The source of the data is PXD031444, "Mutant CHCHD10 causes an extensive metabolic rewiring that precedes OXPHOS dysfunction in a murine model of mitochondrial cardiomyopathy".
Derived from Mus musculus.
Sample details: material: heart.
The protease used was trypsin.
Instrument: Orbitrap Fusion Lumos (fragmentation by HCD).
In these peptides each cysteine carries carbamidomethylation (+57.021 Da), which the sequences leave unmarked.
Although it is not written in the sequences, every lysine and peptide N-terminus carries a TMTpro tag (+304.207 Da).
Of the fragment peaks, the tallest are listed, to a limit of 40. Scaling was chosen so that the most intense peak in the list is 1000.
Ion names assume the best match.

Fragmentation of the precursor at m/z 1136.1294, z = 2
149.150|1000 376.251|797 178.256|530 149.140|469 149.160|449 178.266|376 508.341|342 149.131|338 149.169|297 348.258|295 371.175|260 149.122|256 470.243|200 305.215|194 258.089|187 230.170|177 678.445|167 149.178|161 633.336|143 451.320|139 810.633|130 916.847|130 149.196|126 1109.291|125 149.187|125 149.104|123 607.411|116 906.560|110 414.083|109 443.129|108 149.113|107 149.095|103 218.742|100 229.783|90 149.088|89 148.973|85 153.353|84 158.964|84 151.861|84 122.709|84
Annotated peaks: 451.32 -> y1 +K, 508.34 -> y2 +G, 607.41 -> y3 +V, 678.45 -> y4 +A, 906.56 -> y6 +ID, 376.25 -> b1 +A, 633.34 -> b3 +PC, 348.26 -> a1, 371.18 -> PCI internal, 470.24 -> PCIV internal, 305.22 -> cleaved tag
Plausible peptides:
1) APCIVYIDEIDAVGK - near certain, 99%
Mods: only the fixed ones
Formula: C90[13C]14H169N19[15N]4O30S
Calculated monoisotopic mass: 2270.2478 Da
Protein match: Mitochondrial inner membrane m-AAA protease component paraplegin (Spg7, Q3ULF4)
Protein positions: 401-415
Precursor neutral mass: 2270.244 Da
Stretches of unproven order: P2-C3, I4-E9, I10-D11